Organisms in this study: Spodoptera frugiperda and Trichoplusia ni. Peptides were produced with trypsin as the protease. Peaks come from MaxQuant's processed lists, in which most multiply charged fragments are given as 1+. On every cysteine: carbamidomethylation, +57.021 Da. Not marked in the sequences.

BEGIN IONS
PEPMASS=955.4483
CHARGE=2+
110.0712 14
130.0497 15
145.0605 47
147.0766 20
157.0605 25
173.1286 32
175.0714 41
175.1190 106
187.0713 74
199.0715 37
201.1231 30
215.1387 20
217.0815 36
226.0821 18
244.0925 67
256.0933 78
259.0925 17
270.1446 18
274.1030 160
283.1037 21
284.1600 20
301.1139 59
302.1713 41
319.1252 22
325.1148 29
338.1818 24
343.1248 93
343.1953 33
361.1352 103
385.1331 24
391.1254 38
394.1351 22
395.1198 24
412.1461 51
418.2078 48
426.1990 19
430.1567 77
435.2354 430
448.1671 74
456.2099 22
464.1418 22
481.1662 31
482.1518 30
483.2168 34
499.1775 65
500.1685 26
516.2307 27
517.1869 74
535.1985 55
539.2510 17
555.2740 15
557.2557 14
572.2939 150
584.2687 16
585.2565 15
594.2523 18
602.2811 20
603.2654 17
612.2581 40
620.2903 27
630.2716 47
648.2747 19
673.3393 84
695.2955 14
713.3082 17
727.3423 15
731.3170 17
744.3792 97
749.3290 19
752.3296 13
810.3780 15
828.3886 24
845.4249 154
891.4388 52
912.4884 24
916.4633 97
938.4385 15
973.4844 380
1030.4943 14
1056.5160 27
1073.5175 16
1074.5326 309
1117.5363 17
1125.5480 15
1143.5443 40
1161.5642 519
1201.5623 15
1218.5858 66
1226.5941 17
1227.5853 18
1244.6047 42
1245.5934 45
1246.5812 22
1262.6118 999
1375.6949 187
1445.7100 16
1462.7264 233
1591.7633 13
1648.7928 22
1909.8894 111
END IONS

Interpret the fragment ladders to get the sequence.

For the precursor at m/z 955.4483 in charge state 2+, the neutral mass is 1908.882 Da.

The y series is read from the C-terminus and starts from water plus a proton (19.018):
y1 175.1190: +156.1012 = R
y2 338.1818: +163.0628 = Y
y3 435.2354: +97.0536 = P
y4 572.2939: +137.0585 = H
y5 673.3393: +101.0454 = T
y6 744.3792: +71.0399 = A
y7 845.4249: +101.0457 = T
y8 916.4633: +71.0384 = A
y9 973.4844: +57.0211 = G
y10 1074.5326: +101.0482 = T
y11 1161.5642: +87.0316 = S
y12 1262.6118: +101.0476 = T
y13 1375.6949: +113.0831 = L/I
y14 1462.7264: +87.0315 = S
y15 1591.7633: +129.0369 = E
y16 1648.7928: +57.0295 = G
End of the y ladder to MH+: 261.10 = a mass that would fit C(+57.02) + T, or F + N, or M(+15.99) + N

b series, N-terminal end first, starting from the mass of a proton (1.007):
b2 175.0714: +174.0641 = a gap consistent with S + S
b4 319.1252: +144.0538 = a mass that would fit G + S
b5 448.1671: +129.0419 = E
b6 535.1985: +87.0314 = S
b8 749.3290: +214.1305 = a mass that would fit L/I + T

b 175.0714 plus y 1648.7928 differs from the neutral mass plus two protons by 87.03 = S

Combined: <174.0641>SGESLTSTGATATHPYR. These steps give only the mass of each gap. I and L are not distinguished.

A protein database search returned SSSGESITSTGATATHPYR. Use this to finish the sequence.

SS weighs 174.064, for the gap of 174.0641.
Calculated mass 1908.881 Da; observed 1908.882 Da.

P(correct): 99%
Peak annotations: [(110.0712, "imm. H"), (145.0605, "SG internal"), (147.0766, "a2"), (157.0605, "b2-H2O"), (173.1286, "SI-CO internal"), (175.0714, "b2"), (175.1190, "y1"), (187.0713, "GE internal"), (199.0715, "ES-H2O internal"), (201.1231, "SI internal"), (215.1387, "IT internal"), (217.0815, "ES internal"), (244.0925, "b3-H2O"), (256.0933, "SGE-H2O internal"), (274.1030, "SGE internal"), (284.1600, "SIT-H2O internal"), (301.1139, "b4-H2O"), (302.1713, "SIT internal"), (319.1252, "b4"), (338.1818, "y2"), (361.1352, "SSGE internal"), (418.2078, "y3-NH3"), (430.1567, "b5-H2O"), (435.2354, "y3"), (448.1671, "b5"), (517.1869, "b6-H2O"), (535.1985, "b6"), (572.2939, "y4"), (630.2716, "b7-H2O"), (673.3393, "y5"), (731.3170, "b8-H2O"), (744.3792, "y6"), (749.3290, "b8"), (845.4249, "y7"), (916.4633, "y8"), (973.4844, "y9"), (1056.5160, "y10-H2O"), (1074.5326, "y10"), (1143.5443, "y11-H2O"), (1161.5642, "y11"), (1244.6047, "y12-H2O"), (1245.5934, "y12-NH3"), (1262.6118, "y12"), (1375.6949, "y13"), (1445.7100, "y14-NH3"), (1462.7264, "y14"), (1591.7633, "y15"), (1648.7928, "y16"), (1909.8894, "p")]